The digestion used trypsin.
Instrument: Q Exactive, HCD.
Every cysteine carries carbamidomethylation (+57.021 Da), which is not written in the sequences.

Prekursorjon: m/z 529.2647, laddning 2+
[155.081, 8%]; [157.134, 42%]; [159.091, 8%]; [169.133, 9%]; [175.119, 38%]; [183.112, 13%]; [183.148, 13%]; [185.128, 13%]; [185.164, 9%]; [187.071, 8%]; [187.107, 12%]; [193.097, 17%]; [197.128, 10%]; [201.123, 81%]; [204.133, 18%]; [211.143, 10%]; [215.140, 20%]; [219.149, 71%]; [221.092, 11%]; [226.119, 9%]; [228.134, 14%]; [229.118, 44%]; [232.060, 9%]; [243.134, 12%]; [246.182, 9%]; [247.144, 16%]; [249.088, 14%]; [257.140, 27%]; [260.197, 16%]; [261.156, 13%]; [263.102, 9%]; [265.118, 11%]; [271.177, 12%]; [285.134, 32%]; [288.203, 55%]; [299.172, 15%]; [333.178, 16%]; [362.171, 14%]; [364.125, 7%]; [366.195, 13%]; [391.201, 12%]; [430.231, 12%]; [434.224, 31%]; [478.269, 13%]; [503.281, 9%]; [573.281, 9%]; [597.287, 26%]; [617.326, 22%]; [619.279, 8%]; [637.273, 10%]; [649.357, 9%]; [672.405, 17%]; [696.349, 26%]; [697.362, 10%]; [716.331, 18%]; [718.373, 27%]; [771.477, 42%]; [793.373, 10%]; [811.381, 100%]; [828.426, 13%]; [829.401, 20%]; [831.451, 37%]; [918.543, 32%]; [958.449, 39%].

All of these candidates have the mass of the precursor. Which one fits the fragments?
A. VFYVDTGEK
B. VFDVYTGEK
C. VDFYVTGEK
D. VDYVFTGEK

(B)
Matched ions (b and y): 5 for A, 8 for B, 5 for C and 3 for D.

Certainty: very high, 99%
Identified fragments: y7 (811.38); a2 (219.15); y8 (958.45); y4 (434.22); y5 (597.29); y6 (696.35); b2 (247.14); y3 (333.18); b3 (362.17); y7-H2O (793.37)